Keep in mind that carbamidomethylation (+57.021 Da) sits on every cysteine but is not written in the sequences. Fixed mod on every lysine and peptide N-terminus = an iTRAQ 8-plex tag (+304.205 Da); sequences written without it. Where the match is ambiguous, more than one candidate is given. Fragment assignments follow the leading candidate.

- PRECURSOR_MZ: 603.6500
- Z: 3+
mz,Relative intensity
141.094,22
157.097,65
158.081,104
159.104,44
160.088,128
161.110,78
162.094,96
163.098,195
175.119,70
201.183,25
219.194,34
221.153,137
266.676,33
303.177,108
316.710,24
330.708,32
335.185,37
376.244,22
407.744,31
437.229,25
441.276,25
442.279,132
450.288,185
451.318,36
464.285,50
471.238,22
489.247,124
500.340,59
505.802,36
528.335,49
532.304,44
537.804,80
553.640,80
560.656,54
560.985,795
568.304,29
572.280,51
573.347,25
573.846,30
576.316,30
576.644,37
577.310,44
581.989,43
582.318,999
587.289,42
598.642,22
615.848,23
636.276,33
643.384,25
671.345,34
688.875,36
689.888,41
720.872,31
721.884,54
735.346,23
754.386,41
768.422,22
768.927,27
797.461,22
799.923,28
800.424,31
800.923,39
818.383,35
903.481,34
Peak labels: 175.119 [y1 +R] | 303.177 [y2 +Q] | 636.276 [y5 +GM(ox)E] | 735.346 [y6 +V] | 266.676 [b2++ +AR] | 330.708 [b3++ +Q] | 407.744 [b5++ +PG] | 464.285 [b6++ +I] | 537.804 [b7++ +M(ox)] | 615.848 [b9++ +VG] | 572.280 [y5-CH4SO] | 671.345 [y6-CH4SO] | 818.383 [y7-CH4SO] | 643.384 [b3-NH3] | 797.461 [b5-NH3] | 582.318 [parent-CH4SO+++]
Proposed peptide: ARQPGIM(ox)VGM(ox)EQR (0.90)
Mods: oxidation on M7 and oxidation on M10; Formula: C67[13C]7H129N24[15N]O23S2; Mass error: -3.2 ppm; Intensity explained: 33%; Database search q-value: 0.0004

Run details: The sample analysed here came from Phaeodactylum tricornutum. The peptides come from proteins digested with trypsin. The instrument used was LTQ Orbitrap Velos.